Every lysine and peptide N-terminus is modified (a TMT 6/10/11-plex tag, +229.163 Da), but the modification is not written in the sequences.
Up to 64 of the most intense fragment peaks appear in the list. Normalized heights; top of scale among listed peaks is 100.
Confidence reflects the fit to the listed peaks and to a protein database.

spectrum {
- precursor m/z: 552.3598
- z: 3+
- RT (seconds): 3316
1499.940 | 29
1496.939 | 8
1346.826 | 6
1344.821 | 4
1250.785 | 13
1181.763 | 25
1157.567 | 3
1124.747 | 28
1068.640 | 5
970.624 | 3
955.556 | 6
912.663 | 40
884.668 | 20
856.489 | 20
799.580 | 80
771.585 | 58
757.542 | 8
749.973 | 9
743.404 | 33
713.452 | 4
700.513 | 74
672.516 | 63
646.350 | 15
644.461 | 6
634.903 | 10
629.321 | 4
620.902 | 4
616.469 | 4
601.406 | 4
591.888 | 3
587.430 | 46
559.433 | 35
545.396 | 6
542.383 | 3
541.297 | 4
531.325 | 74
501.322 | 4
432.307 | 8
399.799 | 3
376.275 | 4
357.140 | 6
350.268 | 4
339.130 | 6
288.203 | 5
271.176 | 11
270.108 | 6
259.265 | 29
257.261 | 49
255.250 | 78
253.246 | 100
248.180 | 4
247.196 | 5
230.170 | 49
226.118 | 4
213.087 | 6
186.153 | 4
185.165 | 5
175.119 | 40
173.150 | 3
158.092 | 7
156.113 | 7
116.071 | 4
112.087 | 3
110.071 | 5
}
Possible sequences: {"KLVLPDGSVLR": 0.99}
Modified residues: only the fixed ones
Formula: C70[13C]8H137N17[15N]2O19
Theoretical neutral mass: 1654.0547 Da
Mass error: +1.7 ppm
Bond coverage: 10 of 10
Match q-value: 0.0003
Measured neutral mass: 1654.058 Da
Residues whose order the peaks leave open: none
Peak identities:
m/z 112.09: immonium R-NH3
m/z 158.09: y1-NH3
m/z 175.12: y1
m/z 213.09: internal-PD
m/z 230.17: cleaved tag
m/z 270.11: internal-PDG
m/z 271.18: y2-NH3
m/z 288.20: y2
m/z 357.14: internal-PDGS
m/z 531.33: y5
m/z 559.43: a1
m/z 587.43: b1
m/z 629.32: y6-NH3
m/z 634.90: b8^2
m/z 646.35: y6
m/z 672.52: a2
m/z 700.51: b2
m/z 743.40: y7
m/z 771.59: a3
m/z 799.58: b3
m/z 856.49: y8
m/z 884.67: a4
m/z 912.66: b4
m/z 955.56: y9
m/z 1068.64: y10
m/z 1124.75: b6
m/z 1181.76: b7
m/z 1250.79: b8-H2O

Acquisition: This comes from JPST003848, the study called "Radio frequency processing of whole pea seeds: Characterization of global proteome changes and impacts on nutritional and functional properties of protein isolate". Sample origin: Lathyrus oleraceus subsp. oleraceus. Conditions of this sample: material: seed protein isolate. The sample was digested using trypsin. MS used: Q Exactive.